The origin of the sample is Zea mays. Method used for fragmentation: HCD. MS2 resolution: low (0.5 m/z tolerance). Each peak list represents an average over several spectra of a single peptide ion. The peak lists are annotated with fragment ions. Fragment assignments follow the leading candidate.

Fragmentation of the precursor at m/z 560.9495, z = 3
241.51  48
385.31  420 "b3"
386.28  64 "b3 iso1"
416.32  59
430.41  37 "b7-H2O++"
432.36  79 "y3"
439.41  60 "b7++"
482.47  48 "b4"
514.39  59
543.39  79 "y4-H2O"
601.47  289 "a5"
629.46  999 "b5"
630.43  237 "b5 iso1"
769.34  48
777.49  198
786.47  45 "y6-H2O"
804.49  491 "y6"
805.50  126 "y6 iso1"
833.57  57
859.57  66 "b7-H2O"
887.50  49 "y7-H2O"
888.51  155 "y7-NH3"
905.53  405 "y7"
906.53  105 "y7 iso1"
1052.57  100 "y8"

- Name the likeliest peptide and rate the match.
  1. DRLPFFTNEEREK [secure]

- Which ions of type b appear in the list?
  b3, b4, b5 and b7.

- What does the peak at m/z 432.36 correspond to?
  Identity of m/z 432.36: y3 - the last 3 residues (REK), charge 1+.

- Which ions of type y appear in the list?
  y3, y6, y7 and y8.

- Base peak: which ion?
  Assignment for m/z 629.46: b5, i.e. the first 5 residues (DRLPF), charge 1+.